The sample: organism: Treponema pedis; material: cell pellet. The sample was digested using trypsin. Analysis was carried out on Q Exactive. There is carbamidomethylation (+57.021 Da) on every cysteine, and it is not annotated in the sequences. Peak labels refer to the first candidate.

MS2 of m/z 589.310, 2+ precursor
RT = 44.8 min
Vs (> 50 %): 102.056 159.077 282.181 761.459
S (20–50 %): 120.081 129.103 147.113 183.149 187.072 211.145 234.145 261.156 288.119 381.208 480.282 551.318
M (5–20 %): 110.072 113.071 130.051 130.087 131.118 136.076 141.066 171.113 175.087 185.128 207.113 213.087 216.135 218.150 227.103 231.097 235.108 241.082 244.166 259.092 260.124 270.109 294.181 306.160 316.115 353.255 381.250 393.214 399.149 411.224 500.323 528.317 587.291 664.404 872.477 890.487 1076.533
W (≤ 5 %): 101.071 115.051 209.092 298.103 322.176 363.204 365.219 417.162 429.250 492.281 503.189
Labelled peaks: 102.06 immonium E; 120.08 immonium F; 129.10 y1-18; 130.09 y1-17; 141.07 b2-18; 147.11 y1; 159.08 b2; 171.11 internal AV; 183.15 internal PL-28; 185.13 internal LA; 187.07 internal GE; 207.11 internal FS-28; 209.09 internal EP-18; 211.15 internal PL; 216.14 y2-18; 227.10 internal EP; 231.10 internal EE-28; 234.15 y2; 235.11 internal FS; 241.08 internal EE-18; 259.09 internal EE; 260.12 a3; 270.11 b3-18; 282.18 internal PLA; 288.12 b3; 298.10 internal GEE-18; 316.12 internal GEE; 363.20 y3-18; 381.25 internal PLAV; 399.15 b4-18; 411.22 internal EPLA; 417.16 b4; 480.28 y4; 528.32 internal PLAVF; 551.32 y5; 664.40 y6; 761.46 y7
Best hit: TGEEPLAVFSK, probability 99%
Molecular formula: C53H84N12O18 | Matched intensity: 76% | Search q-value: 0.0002 | Neutral mass: 1176.605 Da | Order not fixed by the main ion series: T1-G2, V8-F9